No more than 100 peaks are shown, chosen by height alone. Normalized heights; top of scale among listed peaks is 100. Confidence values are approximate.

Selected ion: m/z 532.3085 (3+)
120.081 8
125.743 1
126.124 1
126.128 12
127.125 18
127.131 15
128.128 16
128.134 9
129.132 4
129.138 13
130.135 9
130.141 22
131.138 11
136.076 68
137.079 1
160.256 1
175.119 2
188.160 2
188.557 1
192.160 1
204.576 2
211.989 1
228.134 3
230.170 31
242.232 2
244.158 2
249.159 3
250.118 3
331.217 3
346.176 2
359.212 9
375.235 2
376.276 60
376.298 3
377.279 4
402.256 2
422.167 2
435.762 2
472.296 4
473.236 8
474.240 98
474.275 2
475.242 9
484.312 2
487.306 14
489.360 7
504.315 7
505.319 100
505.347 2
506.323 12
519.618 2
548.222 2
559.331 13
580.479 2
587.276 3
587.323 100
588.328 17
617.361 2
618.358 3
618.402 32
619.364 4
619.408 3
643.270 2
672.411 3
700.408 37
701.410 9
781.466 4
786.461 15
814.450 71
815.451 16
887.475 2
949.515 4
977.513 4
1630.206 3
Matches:
1. [TMT6plex]-EDILNYLEK[TMT6plex] (confident, 99%)
PTMs: a TMT 6/10/11-plex tag on the N-terminus and a TMT 6/10/11-plex tag on K9
Calculated mass: 1593.9020 Da
Mass error: +1.1 ppm
Backbone bonds with an ion: 8 of 8
From protein: Lipoamide acyltransferase component of branched-chain alpha-keto acid dehydrogenase complex, mitochondrial (DBT, P11182)
Organism: Homo sapiens
Order not shown by the fragments: none
Annotation: 376.276 [y1], 505.319 [y2], 618.402 [y3], 781.466 [y4], 359.212 [b1], 474.240 [b2], 587.323 [b3], 700.408 [b4], 814.450 [b5], 977.513 [b6], 487.306 [y2-H2O], 244.158 [y2-H2O(2+)], 331.217 [a1], 559.331 [a3], 672.411 [a4], 786.461 [a5], 949.515 [a6], 228.134 [internal LN], 136.076 [immonium Y], 230.170 [whole tag], 126.124 [reporter ion], 126.128 [reporter ion], 127.125 [reporter ion], 127.131 [reporter ion], 128.128 [reporter ion], 128.134 [reporter ion], 129.132 [reporter ion], 129.138 [reporter ion], 130.135 [reporter ion], 130.141 [reporter ion], 131.138 [reporter ion], 137.079 [immonium Y+i], 377.279 [y1+i], 475.242 [b2+i], 506.323 [y2+i], 588.328 [b3+i], 619.408 [y3+i], 701.410 [b4+i], 815.451 [b5+i]

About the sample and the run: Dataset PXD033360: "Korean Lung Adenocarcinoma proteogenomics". Source organism: Homo sapiens. Sample details: material: lung tissue; clinical group: never-smoker lung adenocarcinoma without EGFR or ALK alteration; extract: tryptic peptides, high-pH reversed-phase fraction, global proteome; fraction: 12. The enzyme used for digestion was trypsin. Spectra were acquired by HCD fragmentation; the instrument was Q Exactive.